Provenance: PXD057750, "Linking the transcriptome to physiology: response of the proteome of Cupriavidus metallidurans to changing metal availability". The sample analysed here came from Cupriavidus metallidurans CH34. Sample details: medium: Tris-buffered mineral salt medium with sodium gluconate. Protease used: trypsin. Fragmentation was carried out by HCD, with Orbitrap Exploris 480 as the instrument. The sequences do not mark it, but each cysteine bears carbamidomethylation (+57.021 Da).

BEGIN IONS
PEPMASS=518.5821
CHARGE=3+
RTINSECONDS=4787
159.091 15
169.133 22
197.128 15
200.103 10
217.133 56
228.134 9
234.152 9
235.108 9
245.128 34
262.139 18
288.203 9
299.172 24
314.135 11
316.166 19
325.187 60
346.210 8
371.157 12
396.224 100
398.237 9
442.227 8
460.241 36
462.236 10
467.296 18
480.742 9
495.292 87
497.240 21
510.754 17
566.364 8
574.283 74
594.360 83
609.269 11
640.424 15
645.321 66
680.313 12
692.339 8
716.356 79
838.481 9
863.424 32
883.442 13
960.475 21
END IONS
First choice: SDKPLADFAM[Oxidation]WEK (strong)
Mods: oxidation on M10
Formula: C70H104N16O22S
Calculated monoisotopic mass: 1552.7232 Da
Mass error: +0.8 ppm
Explained intensity: 5%
Bonds covered: 3 of 12
Protein match: Vitamin B12 transporter subunit: periplasmic-binding component of ABC superfamily Cobalamin-binding protein (BtuF) (btuF, Q1LJM1)
Residues the ladder does not order: S1-F8, W11-K13
Peak labels: 159.091 = imm. W, 314.135 = b3-NH3, 462.236 = y3, 609.269 = y4, 680.313 = y5